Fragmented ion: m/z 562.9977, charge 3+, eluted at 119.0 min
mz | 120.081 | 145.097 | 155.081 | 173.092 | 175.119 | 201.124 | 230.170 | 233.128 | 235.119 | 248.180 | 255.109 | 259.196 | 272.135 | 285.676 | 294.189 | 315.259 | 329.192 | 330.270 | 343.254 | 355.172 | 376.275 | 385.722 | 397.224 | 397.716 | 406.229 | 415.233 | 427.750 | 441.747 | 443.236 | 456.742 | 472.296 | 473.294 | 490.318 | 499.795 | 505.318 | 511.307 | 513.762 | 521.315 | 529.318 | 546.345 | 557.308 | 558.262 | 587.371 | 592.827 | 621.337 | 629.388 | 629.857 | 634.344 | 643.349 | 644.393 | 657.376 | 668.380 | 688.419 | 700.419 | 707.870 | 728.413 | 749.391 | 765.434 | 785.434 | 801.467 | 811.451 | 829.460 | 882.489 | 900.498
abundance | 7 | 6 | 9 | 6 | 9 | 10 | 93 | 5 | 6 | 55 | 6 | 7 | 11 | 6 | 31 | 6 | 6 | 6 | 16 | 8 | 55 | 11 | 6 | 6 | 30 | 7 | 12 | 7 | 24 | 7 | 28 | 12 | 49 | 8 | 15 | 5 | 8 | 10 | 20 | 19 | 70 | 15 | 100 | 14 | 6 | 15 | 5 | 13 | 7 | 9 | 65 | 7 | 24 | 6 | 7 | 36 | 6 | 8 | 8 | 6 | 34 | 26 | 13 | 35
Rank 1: (+229.16)-LEGQATAVTPNK(+229.16)
Match probability: 99%
Modifications: a TMT 6/10/11-plex tag on the N-terminus and a TMT 6/10/11-plex tag on K12
Chemical formula: C68[13C]8H129N17[15N]2O23
Theoretical neutral mass: 1685.9718 Da
Share of listed intensity explained: 59%
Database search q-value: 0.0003
Source protein: Oxysterol-binding protein-related protein 11 (OSBPL11, Q9BXB4)
Location: 19-30
Neutral mass: 1685.971 Da
What each peak is:
- 145.097: internal-AT-CO
- 155.081: internal-AT-H2O
- 173.092: internal-AT
- 201.124: internal-VT
- 230.170: whole tag
- 285.676: y3-NH3 2+
- 294.189: y3 2+
- 315.259: a1
- 343.254: b1
- 376.275: y1
- 472.296: b2
- 473.294: y2-NH3
- 490.318: y2
- 511.307: b3-H2O
- 529.318: b3
- 587.371: y3
- 657.376: b4
- 688.419: y4
- 700.419: a5
- 728.413: b5
- 801.467: a6
- 811.451: b6-H2O
- 829.460: b6
- 882.489: b7-H2O
- 900.498: b7

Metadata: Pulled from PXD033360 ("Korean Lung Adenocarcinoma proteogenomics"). Taxonomy: Homo sapiens. Conditions of this sample: material: lung tissue; clinical group: never-smoker lung adenocarcinoma without EGFR or ALK alteration; extract: tryptic peptides, high-pH reversed-phase fraction, global proteome; fraction: 18. The digest was prepared with trypsin. Note that the data were acquired on Q Exactive with HCD fragmentation.